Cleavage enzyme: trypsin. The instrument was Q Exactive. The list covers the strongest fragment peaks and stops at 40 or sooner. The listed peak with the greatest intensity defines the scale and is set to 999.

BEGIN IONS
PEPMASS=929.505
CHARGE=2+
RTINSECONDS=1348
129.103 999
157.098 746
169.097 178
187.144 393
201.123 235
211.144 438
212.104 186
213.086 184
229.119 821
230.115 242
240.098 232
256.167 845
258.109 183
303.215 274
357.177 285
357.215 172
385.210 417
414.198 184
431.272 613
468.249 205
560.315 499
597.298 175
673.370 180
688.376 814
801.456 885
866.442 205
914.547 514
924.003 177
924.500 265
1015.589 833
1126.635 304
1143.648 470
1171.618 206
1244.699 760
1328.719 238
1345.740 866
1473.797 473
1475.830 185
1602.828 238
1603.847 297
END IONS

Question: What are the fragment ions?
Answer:
303.22  y2 +RK
431.27  y3 +Q
560.32  y4 +E
688.38  y5 +Q
801.46  y6 +I
914.55  y7 +I
1015.59  y8 +T
1143.65  y9 +Q
1244.70  y10 +T
1345.74  y11 +T
673.37  y11(2+)
1473.80  y12 +Q
1602.83  y13 +E
157.10  b2 +GV
256.17  b3 +V
385.21  b4 +E
1126.64  y9-17
1328.72  y11-17
597.30  b6-17
129.10  a2
357.22  a4
201.12  int(VE-28)
212.10  int(QT-18)
229.12  int(VE)
230.12  int(QT)
240.10  int(EQ-18)
258.11  int(EQ)
357.18  int(VEQ)

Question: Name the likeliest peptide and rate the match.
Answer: GVVEQTTQTIIQEQRK (firm, 99%)

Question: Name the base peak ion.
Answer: Identity of m/z 129.103: a2 - the first 2 residues (GV), charge 1+, minus CO.

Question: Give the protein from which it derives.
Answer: Band 7 domain-containing protein (NITMOv2_1147, A0A0K2G9F0), residues 185 to 200.

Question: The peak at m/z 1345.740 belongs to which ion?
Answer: The signal at m/z 1345.740 is annotated y11: the last 11 residues (TTQTIIQEQRK), charge 1+.